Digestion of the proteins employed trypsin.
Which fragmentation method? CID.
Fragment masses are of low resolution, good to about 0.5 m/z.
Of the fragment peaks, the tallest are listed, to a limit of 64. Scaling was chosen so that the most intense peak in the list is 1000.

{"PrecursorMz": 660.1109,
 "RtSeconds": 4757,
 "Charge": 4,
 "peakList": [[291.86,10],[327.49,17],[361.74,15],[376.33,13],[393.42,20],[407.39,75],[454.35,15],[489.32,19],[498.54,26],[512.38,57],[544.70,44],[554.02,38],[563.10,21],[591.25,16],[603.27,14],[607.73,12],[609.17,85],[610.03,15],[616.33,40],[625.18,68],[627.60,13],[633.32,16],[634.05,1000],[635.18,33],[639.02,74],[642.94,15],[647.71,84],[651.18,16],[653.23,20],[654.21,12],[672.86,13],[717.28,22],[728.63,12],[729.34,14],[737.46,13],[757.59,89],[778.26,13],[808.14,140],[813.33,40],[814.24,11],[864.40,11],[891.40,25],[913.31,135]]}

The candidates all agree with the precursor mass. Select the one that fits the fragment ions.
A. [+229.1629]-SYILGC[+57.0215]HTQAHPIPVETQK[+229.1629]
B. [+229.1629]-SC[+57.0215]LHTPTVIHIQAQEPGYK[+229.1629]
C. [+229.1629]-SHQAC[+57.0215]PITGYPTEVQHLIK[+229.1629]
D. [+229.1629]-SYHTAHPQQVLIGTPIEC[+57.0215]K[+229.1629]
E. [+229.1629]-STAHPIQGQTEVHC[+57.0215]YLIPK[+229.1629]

Which one? C, [+229.1629]-SHQAC[+57.0215]PITGYPTEVQHLIK[+229.1629]. Matched b and y ion counts: 4 for A, 2 for B, 20 for C, 4 for D and 6 for E.

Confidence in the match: 99%
Peak annotations:
ion	m/z
b5(2+)	407.39
b7(2+)	512.38
y14(3+)	609.17
y9(2+)	647.71
y11(2+)	757.59
y12(2+)	808.14
b5	813.33
b5 M+1	814.24
y14(2+)	913.31